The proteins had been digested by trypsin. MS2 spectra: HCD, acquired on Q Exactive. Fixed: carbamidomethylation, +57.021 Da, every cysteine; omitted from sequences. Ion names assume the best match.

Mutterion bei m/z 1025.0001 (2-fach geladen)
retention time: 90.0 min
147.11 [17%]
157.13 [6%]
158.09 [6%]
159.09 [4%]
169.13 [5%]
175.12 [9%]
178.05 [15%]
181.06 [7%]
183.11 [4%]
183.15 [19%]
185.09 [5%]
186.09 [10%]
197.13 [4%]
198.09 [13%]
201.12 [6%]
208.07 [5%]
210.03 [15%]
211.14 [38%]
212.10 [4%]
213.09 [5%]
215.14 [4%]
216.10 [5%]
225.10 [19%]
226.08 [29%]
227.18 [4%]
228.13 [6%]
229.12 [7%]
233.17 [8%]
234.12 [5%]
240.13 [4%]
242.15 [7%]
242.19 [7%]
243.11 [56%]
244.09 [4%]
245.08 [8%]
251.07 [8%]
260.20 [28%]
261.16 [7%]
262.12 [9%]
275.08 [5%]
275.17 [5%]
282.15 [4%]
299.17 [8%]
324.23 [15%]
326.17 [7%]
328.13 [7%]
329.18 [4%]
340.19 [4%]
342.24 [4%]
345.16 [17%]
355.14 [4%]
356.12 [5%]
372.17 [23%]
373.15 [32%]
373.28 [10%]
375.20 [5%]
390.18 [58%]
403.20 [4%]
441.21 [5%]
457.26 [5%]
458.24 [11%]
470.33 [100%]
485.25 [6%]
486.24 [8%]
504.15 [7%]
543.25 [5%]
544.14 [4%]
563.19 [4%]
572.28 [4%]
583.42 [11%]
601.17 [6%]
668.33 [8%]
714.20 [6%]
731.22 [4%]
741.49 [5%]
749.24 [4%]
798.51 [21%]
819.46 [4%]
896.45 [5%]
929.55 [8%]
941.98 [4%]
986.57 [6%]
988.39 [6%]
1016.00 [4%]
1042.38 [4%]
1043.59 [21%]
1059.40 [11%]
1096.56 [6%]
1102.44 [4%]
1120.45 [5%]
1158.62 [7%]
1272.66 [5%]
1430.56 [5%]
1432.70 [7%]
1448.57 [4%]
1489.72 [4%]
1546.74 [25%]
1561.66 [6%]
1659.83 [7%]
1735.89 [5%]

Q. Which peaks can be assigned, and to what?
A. 147.11 -> y1, 260.20 -> y2, 373.28 -> y3, 470.33 -> y4, 583.42 -> y5, 741.49 -> y7, 798.51 -> y8, 929.55 -> y9, 986.57 -> y10, 1043.59 -> y11, 1158.62 -> y12, 1272.66 -> y13, 1432.70 -> y14, 1489.72 -> y15, 1546.74 -> y16, 1659.83 -> y17, 243.11 -> b2, 390.18 -> b3, 1120.45 -> b11, 242.19 -> y2-H2O, 225.10 -> b2-H2O, 226.08 -> b2-NH3, 372.17 -> b3-H2O, 373.15 -> b3-NH3, 485.25 -> b4-H2O, 486.24 -> b4-NH3, 543.25 -> b5-NH3, 988.39 -> b9-H2O, 1102.44 -> b11-H2O, 1448.57 -> b15-H2O, 1561.66 -> b16-H2O, 1016.00 -> precursor-H2O²⁺, 183.15 -> LP-CO internal, 197.13 -> TL-H2O internal, 198.09 -> GGT-H2O internal, 211.14 -> LP internal, 215.14 -> TL internal, 216.10 -> GGT internal, 227.18 -> LL internal, 228.13 -> IGG internal, 233.17 -> FI-CO internal, 234.12 -> NF-CO internal, 261.16 -> FI internal, 262.12 -> NF internal, 275.08 -> CN internal, 324.23 -> LPL internal, 329.18 -> GGTL internal, 375.20 -> NFI internal

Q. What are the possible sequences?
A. QNFIGGCNDGGMGGTLPLLK (confidence 99%)

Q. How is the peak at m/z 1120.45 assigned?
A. The identity of the m/z 1120.45 peak is b11: the first 11 residues (QNFIGGCNDGG), charge 1+.

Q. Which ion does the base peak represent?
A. m/z 470.33 = y4; the last 4 residues (PLLK), charge 1+.

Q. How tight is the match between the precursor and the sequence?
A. Calc. m/z 1024.9982, error +1.8 ppm.